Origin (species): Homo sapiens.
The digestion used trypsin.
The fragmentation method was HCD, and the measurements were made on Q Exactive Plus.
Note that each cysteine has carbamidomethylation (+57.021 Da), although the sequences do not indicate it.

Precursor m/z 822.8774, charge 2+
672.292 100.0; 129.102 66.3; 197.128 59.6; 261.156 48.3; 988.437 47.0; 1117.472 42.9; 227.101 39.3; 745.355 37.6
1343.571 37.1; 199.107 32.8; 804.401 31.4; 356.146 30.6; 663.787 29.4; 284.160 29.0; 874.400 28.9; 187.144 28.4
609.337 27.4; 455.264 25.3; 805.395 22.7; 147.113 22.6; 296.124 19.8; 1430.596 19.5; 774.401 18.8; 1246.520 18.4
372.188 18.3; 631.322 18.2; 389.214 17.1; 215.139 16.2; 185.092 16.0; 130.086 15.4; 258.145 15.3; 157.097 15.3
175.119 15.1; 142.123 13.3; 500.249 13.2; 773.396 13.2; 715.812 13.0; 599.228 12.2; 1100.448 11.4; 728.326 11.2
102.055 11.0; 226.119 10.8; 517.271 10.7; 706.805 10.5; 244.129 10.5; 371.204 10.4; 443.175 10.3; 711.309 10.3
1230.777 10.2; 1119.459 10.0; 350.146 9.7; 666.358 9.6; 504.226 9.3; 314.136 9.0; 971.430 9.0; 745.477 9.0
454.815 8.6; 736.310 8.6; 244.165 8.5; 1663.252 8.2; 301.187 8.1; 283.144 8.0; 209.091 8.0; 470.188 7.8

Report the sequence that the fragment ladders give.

The neutral mass of the precursor (m/z 822.8774, 2+) is 1643.740 Da.

y ions, from the C-terminus, starting at water plus a proton (19.018):
y1 147.113: +128.095 = K
y2 261.156: +114.043 = N
y3 389.214: +128.058 = Q
y4 517.271: +128.057 = Q
y5 631.322: +114.051 = N
y6 745.355: +114.033 = N
y7 874.400: +129.045 = E
y8 988.437: +114.037 = N
y9 1117.472: +129.035 = E
y10 1246.520: +129.048 = E
y11 1343.571: +97.051 = P
y12 1430.596: +87.025 = S
Remainder from the last y ion to MH+: 214.15 = a gap, perhaps L/I + T

These steps get as far as [214.15]SPEENENNQQNK, leaving the gaps open.

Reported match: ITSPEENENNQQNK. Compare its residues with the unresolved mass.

Gap 214.15 -> IT (214.132)
The peptide's calculated mass is 1643.739 Da.

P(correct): 0.99
Ions assigned: 147.113 [y1] | 261.156 [y2] | 389.214 [y3] | 517.271 [y4] | 631.322 [y5] | 745.355 [y6] | 874.400 [y7] | 988.437 [y8] | 1117.472 [y9] | 1246.520 [y10] | 1343.571 [y11] | 672.292 [y11++] | 1430.596 [y12] | 715.812 [y12++] | 215.139 [b2] | 129.102 [y1-H2O] | 130.086 [y1-NH3] | 244.129 [y2-NH3] | 371.204 [y3-H2O] | 372.188 [y3-NH3] | 500.249 [y4-NH3] | 728.326 [y6-NH3] | 971.430 [y8-NH3] | 1100.448 [y9-NH3] | 663.787 [y11-NH3++] | 706.805 [y12-H2O++] | 197.128 [b2-H2O] | 284.160 [b3-H2O] | 187.144 [a2] | 157.097 [int(SP-CO)] | 185.092 [int(SP)] | 199.107 [int(PE-CO)] | 209.091 [int(PE-H2O)] | 227.101 [int(PE)] | 296.124 [int(SPE-H2O)] | 314.136 [int(SPE)] | 356.146 [int(PEE)] | 443.175 [int(SPEE)] | 470.188 [int(PEEN)] | 599.228 [int(PEENE)] | 102.055 [immonium E]